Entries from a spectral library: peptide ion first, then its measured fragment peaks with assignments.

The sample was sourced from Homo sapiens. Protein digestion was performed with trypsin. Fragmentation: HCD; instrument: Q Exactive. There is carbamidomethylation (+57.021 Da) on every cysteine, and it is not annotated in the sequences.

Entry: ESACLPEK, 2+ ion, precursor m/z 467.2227
126.06 | 8.9
129.07 | 1.2
129.10 | 21.8 (y1-H2O)
130.09 | 10.1 (y1-NH3)
131.08 | 3.6 (internal-SA-CO)
133.04 | 20.5 (immonium C(cam))
133.06 | 2.0
136.08 | 14.8
141.07 | 3.3 (internal-SA-H2O)
147.11 | 20.0 (y1)
155.08 | 2.4
155.12 | 2.2
159.08 | 2.5 (internal-SA)
171.08 | 13.1
173.13 | 5.8
175.12 | 6.4
183.08 | 3.5
183.11 | 2.3
183.15 | 2.2 (internal-LP-CO)
185.17 | 3.4
189.09 | 5.6 (a2)
197.13 | 2.6
199.07 | 10.3 (b2-H2O)
199.11 | 5.0 (internal-PE-CO)
201.09 | 2.8
201.12 | 2.2
204.08 | 1.2 (internal-AC-CO)
210.03 | 3.8
211.14 | 1.2 (internal-LP)
215.05 | 1.9
217.08 | 3.8 (b2)
224.10 | 6.5
227.10 | 15.7 (internal-PE)
232.08 | 6.9 (internal-AC)
240.13 | 5.4
245.11 | 2.1
246.13 | 4.7 (internal-CL-CO)
252.10 | 3.0
254.15 | 3.0
258.15 | 11.0 (y2-H2O)
269.13 | 1.3
270.11 | 5.9 (b3-H2O)
272.12 | 2.1
272.17 | 1.2
274.12 | 2.3 (internal-CL)
276.16 | 10.3 (y2)
279.65 | 7.1
283.14 | 4.9
287.14 | 17.3
323.67 | 5.3 (y5^2)
337.19 | 3.9
337.99 | 1.1
339.13 | 17.9
355.20 | 5.9 (y3-H2O)
359.19 | 2.3 (y6^2)
369.23 | 1.2
373.21 | 100.0 (y3)
384.14 | 2.0
386.22 | 1.2
387.19 | 1.2
402.15 | 9.0
412.13 | 1.3
412.18 | 2.6
415.18 | 1.2
418.75 | 1.2
424.29 | 3.0
426.20 | 2.2
429.99 | 1.2
430.14 | 12.0 (b4-H2O)
430.19 | 1.2
436.22 | 3.2
447.01 | 8.1
452.22 | 3.1
457.70 | 2.5
458.20 | 1.2
460.24 | 2.7
461.24 | 4.1
469.28 | 2.2
486.29 | 33.3 (y4)
502.77 | 7.5
535.29 | 3.9
558.29 | 16.6
560.29 | 4.6
560.79 | 5.1
573.25 | 2.1
594.32 | 1.2
617.80 | 4.1
618.30 | 5.4
629.33 | 4.3
637.35 | 1.2
646.32 | 25.4 (y5)
654.31 | 4.4
657.37 | 3.8
663.35 | 4.2
672.32 | 4.1
717.36 | 17.3 (y6)
720.39 | 1.9
734.36 | 3.3
740.44 | 4.1
804.39 | 5.6 (y7)
Certainty: very strong, 99%

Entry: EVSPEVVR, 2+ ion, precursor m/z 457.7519
120.08 | 9.5
129.10 | 56.5
130.09 | 11.5
136.08 | 24.8
138.09 | 4.2
147.11 | 23.1
155.08 | 5.6
156.10 | 4.9
157.10 | 13.6 (internal-SP-CO)
157.13 | 3.4
158.09 | 11.2 (y1-NH3)
169.10 | 3.3 (internal-VS-H2O)
171.11 | 4.4
173.09 | 19.7
173.13 | 9.0
175.12 | 50.9 (y1)
183.11 | 43.0
183.15 | 5.6
185.09 | 12.6 (internal-SP)
185.17 | 4.1
186.12 | 9.3
187.11 | 6.3 (internal-VS)
197.13 | 4.1
199.11 | 11.1 (internal-PE-CO)
200.14 | 3.7
201.09 | 11.8
201.12 | 81.4 (a2)
204.14 | 16.3
210.03 | 4.8
211.11 | 19.1 (b2-H2O)
211.14 | 4.3
215.14 | 4.9
223.11 | 3.8
225.12 | 3.6
227.10 | 16.5 (internal-PE)
228.13 | 6.3
228.17 | 3.3
229.12 | 19.7 (b2)
230.15 | 3.8
235.14 | 11.2
242.15 | 3.1
244.17 | 3.9
246.16 | 30.3
248.16 | 9.0
254.15 | 3.5
256.17 | 3.3
257.16 | 3.9 (y2-NH3)
260.20 | 7.3
266.16 | 3.0
271.18 | 7.8
272.15 | 3.5
272.17 | 3.3
274.19 | 21.5 (y2)
282.15 | 5.8
284.17 | 5.5
291.17 | 4.5 (y5-H2O^2)
298.14 | 16.6 (b3-H2O)
299.21 | 3.1
300.18 | 100.0 (y5^2)
314.14 | 8.0 (internal-SPE)
317.22 | 4.8
326.17 | 3.7 (internal-PEV)
327.20 | 3.3
331.21 | 7.1
332.23 | 3.9
334.69 | 3.3 (y6-H2O^2)
343.70 | 15.1 (y6^2)
349.19 | 3.0
373.26 | 31.2 (y3)
387.20 | 3.3
398.13 | 3.1
401.70 | 4.8
413.23 | 6.2
416.29 | 7.7
439.25 | 4.1
441.28 | 3.3
445.32 | 5.0
446.24 | 4.1
446.27 | 12.0
484.29 | 4.3 (y4-H2O)
500.25 | 10.8
502.30 | 44.1 (y4)
516.32 | 5.3
543.29 | 10.6
584.28 | 4.8
586.39 | 8.1
588.34 | 4.4
599.32 | 9.3
599.35 | 85.6 (y5)
684.41 | 4.4
685.36 | 5.7
686.38 | 91.3 (y6)
705.35 | 4.5
706.36 | 6.0
712.40 | 12.0
756.39 | 7.3
769.43 | 6.0
857.44 | 3.2
944.47 | 3.4
945.47 | 3.6
Certainty: very strong, 99%

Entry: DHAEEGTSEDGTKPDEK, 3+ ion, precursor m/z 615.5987
129.10 | 56.1 (y1-H2O)
130.09 | 12.3 (y1-NH3)
147.11 | 22.9 (y1)
166.06 | 2.8
173.13 | 14.0
189.09 | 3.5 (internal-TS)
199.11 | 3.6
201.09 | 4.5 (internal-AE)
217.08 | 6.4 (internal-SE)
225.10 | 23.5 (a2)
226.16 | 3.9 (internal-KP)
227.10 | 5.5
230.15 | 3.9 (internal-TK)
233.06 | 3.7
235.08 | 5.1 (b2-H2O)
236.07 | 13.0
240.14 | 14.4
244.17 | 22.9
253.09 | 100.0 (b2)
258.15 | 53.4 (y2-H2O)
276.16 | 63.1 (y2)
306.12 | 4.6 (b3-H2O)
324.13 | 28.6 (b3)
342.13 | 4.0 (internal-PDE)
360.97 | 18.0
387.71 | 14.6 (y7^2)
396.15 | 8.8
405.16 | 4.8 (b8-H2O^2)
445.22 | 16.4 (y8^2)
453.17 | 21.1 (b4)
470.23 | 3.7 (y4-H2O)
486.23 | 4.1
488.24 | 51.3 (y4)
499.25 | 7.0
553.26 | 4.8 (y10^2)
565.58 | 3.8
566.28 | 3.8
577.26 | 14.8 (y16^3)
582.22 | 22.4 (b5)
587.28 | 32.1
609.60 | 18.2 (p-H2O^3)
632.29 | 5.2 (y12^2)
639.24 | 16.2 (b6)
687.81 | 4.9 (y13-H2O^2)
696.81 | 5.4 (y13^2)
717.38 | 4.3 (y6)
722.28 | 19.1 (b7-H2O)
740.29 | 13.4 (b7)
743.42 | 4.3
761.33 | 5.1 (y14^2)
774.40 | 19.4 (y7)
776.31 | 5.0 (b15-H2O^2)
785.32 | 26.6 (b15^2)
796.85 | 24.7 (y15^2)
809.30 | 5.8 (b8-H2O)
889.43 | 33.0 (y8)
1105.50 | 13.0 (y10)
1121.06 | 4.5
1211.46 | 4.6 (b12-H2O)
1246.51 | 5.8
1317.55 | 5.3
Certainty: very strong, 99%